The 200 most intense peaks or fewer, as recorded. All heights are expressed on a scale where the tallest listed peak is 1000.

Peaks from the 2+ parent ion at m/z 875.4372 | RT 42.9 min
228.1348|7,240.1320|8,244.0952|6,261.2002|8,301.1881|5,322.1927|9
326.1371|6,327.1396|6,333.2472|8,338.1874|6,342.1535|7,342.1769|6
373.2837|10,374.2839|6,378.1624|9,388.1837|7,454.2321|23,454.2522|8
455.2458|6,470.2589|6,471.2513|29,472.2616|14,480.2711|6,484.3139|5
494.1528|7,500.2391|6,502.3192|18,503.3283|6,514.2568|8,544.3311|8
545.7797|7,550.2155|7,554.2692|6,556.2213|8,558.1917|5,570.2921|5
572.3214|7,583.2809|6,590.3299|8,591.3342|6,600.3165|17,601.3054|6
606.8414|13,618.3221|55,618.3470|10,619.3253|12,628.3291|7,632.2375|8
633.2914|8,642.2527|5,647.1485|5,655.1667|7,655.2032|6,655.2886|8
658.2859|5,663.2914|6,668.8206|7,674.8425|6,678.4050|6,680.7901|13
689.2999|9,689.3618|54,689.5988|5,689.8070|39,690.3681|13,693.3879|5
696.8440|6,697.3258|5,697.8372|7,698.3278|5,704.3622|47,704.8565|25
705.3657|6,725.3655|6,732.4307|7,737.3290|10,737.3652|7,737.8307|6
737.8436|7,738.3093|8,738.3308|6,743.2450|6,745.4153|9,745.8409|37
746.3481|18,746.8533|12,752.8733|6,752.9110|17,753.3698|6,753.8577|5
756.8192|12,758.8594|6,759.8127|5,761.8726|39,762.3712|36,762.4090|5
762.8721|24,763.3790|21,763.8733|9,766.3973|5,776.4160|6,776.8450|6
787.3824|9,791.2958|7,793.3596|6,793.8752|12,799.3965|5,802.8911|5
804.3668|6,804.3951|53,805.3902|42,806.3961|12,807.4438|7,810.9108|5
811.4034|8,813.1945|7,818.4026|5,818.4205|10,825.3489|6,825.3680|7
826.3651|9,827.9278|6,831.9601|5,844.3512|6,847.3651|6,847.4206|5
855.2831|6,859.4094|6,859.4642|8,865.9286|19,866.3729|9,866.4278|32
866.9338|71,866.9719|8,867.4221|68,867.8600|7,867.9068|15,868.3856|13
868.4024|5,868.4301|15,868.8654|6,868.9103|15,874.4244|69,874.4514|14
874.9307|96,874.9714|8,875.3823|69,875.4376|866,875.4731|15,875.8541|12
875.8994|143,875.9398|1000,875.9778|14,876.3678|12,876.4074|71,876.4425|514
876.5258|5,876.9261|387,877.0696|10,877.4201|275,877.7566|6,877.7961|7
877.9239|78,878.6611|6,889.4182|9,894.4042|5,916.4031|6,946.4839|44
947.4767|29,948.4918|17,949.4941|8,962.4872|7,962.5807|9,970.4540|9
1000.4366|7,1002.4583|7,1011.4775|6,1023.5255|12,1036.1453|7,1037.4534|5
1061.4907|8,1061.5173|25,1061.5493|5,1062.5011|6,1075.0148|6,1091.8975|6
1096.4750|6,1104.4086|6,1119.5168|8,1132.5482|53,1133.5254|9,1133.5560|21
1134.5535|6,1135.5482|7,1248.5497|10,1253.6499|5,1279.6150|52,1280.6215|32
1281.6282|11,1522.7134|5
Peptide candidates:
* NLDKFADSNQDELIK (prob. 99%)
Molecular formula: C75H120N20O28 | Theoretical neutral mass: 1748.8581 Da | Bond coverage: 13 of 14 | Measured neutral mass: 1748.860 Da | Order not shown by the fragments: I14-K15
Assigned peaks:
875.4376: precursor++
866.9338: precursor-NH3++
618.3221: b5
689.3618: b6
804.3951: b7
1132.5482: y10
1279.6150: y11
704.3622: y12++
946.4839: y8
761.8726: y13++
745.8409: b13++
762.3712: y13++ M+1
866.4278: precursor-H2O++
1280.6215: y11 M+1
471.2513: b4
1061.5173: y9
762.8721: y13++ M+2
454.2321: b4-NH3
763.3790: y13++ M+3
1133.5560: y10 M+1
746.3481: b13++ M+1
502.3192: y4
600.3165: b5-H2O
690.3681: b6 M+1
680.7901: b12-NH3++
793.8752: b14-NH3++
619.3253: b5 M+1
746.8533: b13++ M+2
1281.6282: y11 M+2
818.4205: y14++
737.3290: b13-NH3++
373.2837: y3
1248.5497: b11
745.4153: y6
689.2999: b12++
1133.5254: b10
590.3299: a5
859.4642: y7
1135.5482: y10 M+3
228.1348: b2
737.8307: b13-NH3++ M+1
1134.5535: y10 M+2
244.0952: int(QD)
601.3054: b5-NH3
738.3308: b13-NH3++ M+2
326.1371: b3-NH3
753.3698: y13-NH3++
591.3342: a5 M+1
752.8733: y13-H2O++
1522.7134: y13
484.3139: y4-H2O

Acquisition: Source organism: Adineta vaga. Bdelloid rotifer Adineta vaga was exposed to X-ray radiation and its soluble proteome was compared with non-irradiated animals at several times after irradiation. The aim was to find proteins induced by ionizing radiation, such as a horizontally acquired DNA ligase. Sample details: material: whole animal soluble protein extract. The enzyme used for digestion was trypsin. Instrument: timsTOF Pro.